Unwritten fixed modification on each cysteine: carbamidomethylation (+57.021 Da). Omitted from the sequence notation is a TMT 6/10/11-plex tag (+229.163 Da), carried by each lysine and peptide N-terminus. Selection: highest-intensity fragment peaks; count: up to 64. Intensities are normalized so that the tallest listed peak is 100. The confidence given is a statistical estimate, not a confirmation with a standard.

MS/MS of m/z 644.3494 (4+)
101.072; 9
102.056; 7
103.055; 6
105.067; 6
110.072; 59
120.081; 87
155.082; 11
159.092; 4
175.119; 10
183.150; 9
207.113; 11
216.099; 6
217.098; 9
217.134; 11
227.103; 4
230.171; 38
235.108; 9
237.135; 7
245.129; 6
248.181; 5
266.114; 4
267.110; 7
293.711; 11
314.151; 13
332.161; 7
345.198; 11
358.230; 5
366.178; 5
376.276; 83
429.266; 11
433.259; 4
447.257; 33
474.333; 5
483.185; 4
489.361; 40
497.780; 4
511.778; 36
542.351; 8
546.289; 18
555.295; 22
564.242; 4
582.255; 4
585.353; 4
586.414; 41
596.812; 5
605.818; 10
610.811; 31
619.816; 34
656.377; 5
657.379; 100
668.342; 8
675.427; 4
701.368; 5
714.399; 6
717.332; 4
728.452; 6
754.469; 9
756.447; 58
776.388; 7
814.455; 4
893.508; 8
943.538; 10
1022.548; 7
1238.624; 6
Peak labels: Imm-Q = 101.07, Imm-E = 102.06, Imm-H = 110.07, Imm-F = 120.08, int GP = 155.08, int FS-CO = 207.11, int SQ = 216.10, int FS-H2O = 217.10, int PF-CO = 217.13, int EP = 227.10, tag ion = 230.17, int FS = 235.11, int VH = 237.14, int PF = 245.13, int HE = 267.11, y3++ = 293.71, int PFS-H2O = 314.15, int PFS = 332.16, b2 = 358.23, int VHE = 366.18, y1 = 376.28, b3 = 429.27, b7++ = 447.26, int HESE = 483.19, y2 = 489.36, b8++ = 511.78, b4 = 542.35, b9-H2O++ = 546.29, b9++ = 555.30, y3 = 586.41, b10-H2O++ = 610.81, b10++ = 619.82, b5 = 657.38, b11++ = 668.34, a6 = 728.45, y5-NH3 = 754.47, b6 = 756.45, b13-H2O++ = 776.39, b7 = 893.51, b8 = 1022.55, b10 = 1238.62
ID: GAALDVHESEPFSFSQGPLK
Confidence in the match: 0.99
Could also be: none found
Formula: C111[13C]8H182N26[15N]2O35
Error: +6.0 ppm
Cleavages seen: 13 of 19
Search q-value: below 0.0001
Source protein: C-terminal-binding protein 1 (Ctbp1, O88712)
Residues: 286-305
Protein's organism: Mus musculus
Neutral mass: 2573.368 Da
Residues the ladder does not order: G1-A2, F12-G17

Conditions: Species sampled: Mus musculus. Digested with trypsin. Acquisition was done on Q Exactive HF.